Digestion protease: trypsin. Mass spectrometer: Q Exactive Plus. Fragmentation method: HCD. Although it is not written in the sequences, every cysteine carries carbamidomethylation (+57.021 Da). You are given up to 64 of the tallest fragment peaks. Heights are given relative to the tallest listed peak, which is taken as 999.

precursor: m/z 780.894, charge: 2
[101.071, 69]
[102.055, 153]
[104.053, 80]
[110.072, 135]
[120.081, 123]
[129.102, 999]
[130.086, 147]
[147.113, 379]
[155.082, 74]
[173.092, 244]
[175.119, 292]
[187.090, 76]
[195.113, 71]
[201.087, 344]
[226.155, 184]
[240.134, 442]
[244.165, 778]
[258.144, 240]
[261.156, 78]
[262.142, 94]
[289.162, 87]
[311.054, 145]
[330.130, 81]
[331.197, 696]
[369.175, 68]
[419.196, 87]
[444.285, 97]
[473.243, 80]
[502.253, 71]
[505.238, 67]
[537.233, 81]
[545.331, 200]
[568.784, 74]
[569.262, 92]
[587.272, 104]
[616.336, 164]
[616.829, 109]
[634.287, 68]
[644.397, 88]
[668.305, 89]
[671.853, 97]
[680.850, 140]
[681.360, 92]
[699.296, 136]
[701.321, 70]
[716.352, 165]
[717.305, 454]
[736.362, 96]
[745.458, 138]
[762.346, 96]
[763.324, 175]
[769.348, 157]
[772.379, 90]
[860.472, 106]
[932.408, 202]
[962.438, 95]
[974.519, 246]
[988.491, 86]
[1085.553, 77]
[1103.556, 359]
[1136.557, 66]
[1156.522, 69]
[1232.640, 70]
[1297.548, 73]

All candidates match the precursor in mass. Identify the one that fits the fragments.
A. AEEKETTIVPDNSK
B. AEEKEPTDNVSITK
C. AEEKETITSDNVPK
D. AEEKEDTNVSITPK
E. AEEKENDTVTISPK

E: AEEKENDTVTISPK. Matched ions (b and y): 8 for A, 8 for B, 9 for C, 11 for D and 16 for E.

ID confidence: confident, 99%
Peak assignments: 129.102 -> y(1)-18 | 244.165 -> y(2) | 331.197 -> y(3) | 240.134 -> EK-18 internal | 147.113 -> y(1) | 1103.556 -> y(10) | 201.087 -> b(2) | 974.519 -> y(9) | 173.092 -> a(2) | 258.144 -> EK internal | 545.331 -> y(5) | 226.155 -> y(2)-18 | 616.336 -> y(11)(2+) | 102.055 -> imm. E | 130.086 -> y(1)-17 | 680.850 -> y(12)(2+) | 745.458 -> y(7) | 860.472 -> y(8) | 587.272 -> b(5) | 671.853 -> y(12)-18(2+) | 444.285 -> y(4) | 736.362 -> y(13)-18(2+) | 569.262 -> b(5)-18 | 772.379 -> precursor-17(2+) | 644.397 -> y(6) | 330.130 -> b(3) | 1085.553 -> y(10)-18 | 701.321 -> b(6)